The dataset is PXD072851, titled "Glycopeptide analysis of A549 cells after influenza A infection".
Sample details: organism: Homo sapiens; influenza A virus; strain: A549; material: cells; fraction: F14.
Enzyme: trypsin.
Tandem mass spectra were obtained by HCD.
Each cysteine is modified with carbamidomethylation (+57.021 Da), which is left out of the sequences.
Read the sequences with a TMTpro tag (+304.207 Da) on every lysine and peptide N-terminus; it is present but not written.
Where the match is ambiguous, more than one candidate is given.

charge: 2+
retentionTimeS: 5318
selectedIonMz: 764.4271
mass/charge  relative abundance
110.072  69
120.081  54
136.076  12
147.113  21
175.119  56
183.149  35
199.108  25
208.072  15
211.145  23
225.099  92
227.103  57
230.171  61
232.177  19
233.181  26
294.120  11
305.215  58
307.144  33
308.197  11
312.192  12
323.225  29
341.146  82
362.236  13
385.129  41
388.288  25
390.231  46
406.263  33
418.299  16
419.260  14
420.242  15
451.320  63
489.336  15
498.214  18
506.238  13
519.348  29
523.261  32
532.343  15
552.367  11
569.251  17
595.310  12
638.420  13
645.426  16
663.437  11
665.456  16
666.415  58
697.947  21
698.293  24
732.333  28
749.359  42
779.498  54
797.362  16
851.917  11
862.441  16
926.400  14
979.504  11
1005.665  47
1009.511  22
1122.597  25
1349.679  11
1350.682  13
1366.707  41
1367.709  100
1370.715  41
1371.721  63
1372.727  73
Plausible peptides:
1. TLFIPENSFR, firm
Modified residues: only the fixed ones
Calculated monoisotopic mass: 1526.8418 Da
Precursor error: -1.4 ppm
Matched intensity: 30%
Cleavages seen: 6 of 9
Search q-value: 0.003
Taxon: Homo sapiens
Ions assigned:
175.119  y1
523.261  y4
749.359  y6
862.441  y7
1009.511  y8
1122.597  y9
406.263  b1
519.348  b2
666.415  b3
779.498  b4
506.238  y4-NH3
732.333  y6-NH3
638.420  a3
341.146  int PEN
120.081  imm. F
305.215  intact tag